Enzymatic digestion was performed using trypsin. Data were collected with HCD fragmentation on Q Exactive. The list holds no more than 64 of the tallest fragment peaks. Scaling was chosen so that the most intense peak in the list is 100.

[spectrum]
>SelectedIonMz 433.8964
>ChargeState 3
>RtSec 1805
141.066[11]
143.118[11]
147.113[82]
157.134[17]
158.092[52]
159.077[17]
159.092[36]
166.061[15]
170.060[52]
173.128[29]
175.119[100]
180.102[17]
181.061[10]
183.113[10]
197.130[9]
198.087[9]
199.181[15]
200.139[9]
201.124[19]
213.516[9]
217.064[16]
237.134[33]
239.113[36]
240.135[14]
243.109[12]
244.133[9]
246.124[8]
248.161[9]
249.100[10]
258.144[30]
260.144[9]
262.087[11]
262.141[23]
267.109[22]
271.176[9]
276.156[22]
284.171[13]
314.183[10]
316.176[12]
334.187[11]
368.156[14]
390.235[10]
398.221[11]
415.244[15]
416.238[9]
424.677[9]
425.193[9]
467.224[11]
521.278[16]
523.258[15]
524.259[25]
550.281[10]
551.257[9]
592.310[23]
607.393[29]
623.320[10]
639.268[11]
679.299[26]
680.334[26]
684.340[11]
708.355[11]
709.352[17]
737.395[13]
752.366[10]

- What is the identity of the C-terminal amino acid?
  K (lysine).

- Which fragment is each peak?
  147.113 y1
262.141 y2
390.235 y3
521.278 y4
592.310 y5
550.281 y9++
201.124 b2
467.224 b4
708.355 b6
244.133 y2-H2O
183.113 b2-H2O
173.128 a2
368.156 THE internal

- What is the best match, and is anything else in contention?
  VTHELQAMKDK - confident

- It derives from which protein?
  26S proteasome regulatory subunit 6A (Psmc3, Q63569), residues 62 to 72.